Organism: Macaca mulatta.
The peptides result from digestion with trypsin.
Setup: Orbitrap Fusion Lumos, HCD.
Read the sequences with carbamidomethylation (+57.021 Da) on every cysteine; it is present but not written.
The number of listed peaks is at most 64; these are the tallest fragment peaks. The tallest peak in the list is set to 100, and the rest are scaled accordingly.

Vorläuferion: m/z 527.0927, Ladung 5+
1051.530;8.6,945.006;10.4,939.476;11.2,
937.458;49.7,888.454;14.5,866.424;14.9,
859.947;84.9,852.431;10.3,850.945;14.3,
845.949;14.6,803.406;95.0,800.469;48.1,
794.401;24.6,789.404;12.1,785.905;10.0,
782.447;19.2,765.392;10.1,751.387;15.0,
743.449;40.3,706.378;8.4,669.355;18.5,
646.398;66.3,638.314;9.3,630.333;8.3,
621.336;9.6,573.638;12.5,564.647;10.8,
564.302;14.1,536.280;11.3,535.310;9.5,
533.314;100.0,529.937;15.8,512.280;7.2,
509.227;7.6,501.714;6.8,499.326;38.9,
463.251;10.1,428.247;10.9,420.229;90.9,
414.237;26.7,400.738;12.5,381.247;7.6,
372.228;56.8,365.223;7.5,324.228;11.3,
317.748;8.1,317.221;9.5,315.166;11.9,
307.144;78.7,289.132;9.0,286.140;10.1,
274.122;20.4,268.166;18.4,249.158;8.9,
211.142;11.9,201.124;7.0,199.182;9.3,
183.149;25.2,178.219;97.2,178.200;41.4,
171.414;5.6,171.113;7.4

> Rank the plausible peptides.
IYHSHIDAPKDIASGLIGPLIICK 99%

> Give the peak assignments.
  171.113 int(GL)
  249.158 a2
  268.166 int(IGP)
  274.122 int(IC)
  289.132 y2-H2O
  307.144 y2
  324.228 int(PLI)
  372.228 y6++
  400.738 y7++
  420.229 y3
  533.314 y4
  573.638 b16+++
  630.333 b18+++
  638.314 b5
  646.398 y5
  743.449 y6
  751.387 b6
  794.401 b15-H2O++
  800.469 y7
  803.406 b15++
  850.945 b16-H2O++
  859.947 b16++
  866.424 b7
  937.458 b8
  945.006 b18++

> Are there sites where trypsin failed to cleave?
1 left uncut: after K10.

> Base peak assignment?
The signal at m/z 533.314 is annotated y4: the last 4 residues (IICK), charge 1+.

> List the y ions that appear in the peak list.
y2, y3, y4, y5, y6 and y7.